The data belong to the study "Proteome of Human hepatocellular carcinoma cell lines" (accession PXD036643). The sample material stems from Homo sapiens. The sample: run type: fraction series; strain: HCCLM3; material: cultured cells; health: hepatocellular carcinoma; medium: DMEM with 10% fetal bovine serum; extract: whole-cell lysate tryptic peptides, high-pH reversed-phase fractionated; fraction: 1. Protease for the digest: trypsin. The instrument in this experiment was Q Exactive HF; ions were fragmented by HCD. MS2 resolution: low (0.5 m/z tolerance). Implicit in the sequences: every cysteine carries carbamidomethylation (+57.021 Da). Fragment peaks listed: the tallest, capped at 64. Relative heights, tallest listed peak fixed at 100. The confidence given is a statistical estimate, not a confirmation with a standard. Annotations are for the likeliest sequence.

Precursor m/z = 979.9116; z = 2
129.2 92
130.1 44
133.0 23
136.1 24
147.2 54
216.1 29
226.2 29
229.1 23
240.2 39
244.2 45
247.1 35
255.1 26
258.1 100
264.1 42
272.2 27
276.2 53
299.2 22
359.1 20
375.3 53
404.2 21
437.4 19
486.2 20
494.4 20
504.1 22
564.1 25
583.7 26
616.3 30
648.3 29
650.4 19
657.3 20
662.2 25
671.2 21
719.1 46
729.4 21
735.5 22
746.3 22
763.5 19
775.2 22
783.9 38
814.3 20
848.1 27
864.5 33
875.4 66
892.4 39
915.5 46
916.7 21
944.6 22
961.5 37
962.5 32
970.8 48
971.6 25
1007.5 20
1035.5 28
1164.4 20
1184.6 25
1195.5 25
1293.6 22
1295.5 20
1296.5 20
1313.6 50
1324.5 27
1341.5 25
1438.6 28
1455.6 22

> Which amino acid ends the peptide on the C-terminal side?
It is lysine (K).

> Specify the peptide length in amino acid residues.
15 residues in total.

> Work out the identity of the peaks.
129.2 -> y1-H2O, 136.1 -> Imm-Y, 147.2 -> y1, 264.1 -> a2, 276.2 -> y2, 375.3 -> y3, 494.4 -> b4, 504.1 -> y4, 650.4 -> b5, 729.4 -> y6-H2O, 735.5 -> a6, 746.3 -> b6-NH3, 763.5 -> b6, 875.4 -> b7-NH3, 892.4 -> b7, 970.8 -> parent-H2O++, 1035.5 -> b8-NH3, 1195.5 -> b9-NH3, 1324.5 -> b10-NH3, 1341.5 -> b10, 1438.6 -> b11-NH3, 1455.6 -> b11

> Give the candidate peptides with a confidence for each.
QYSDRLECCENEVEK
Reliability: 99%

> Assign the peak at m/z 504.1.
Assignment for m/z 504.1: y4, i.e. the last 4 residues (EVEK), charge 1+.

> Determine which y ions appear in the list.
y1, y2, y3 and y4.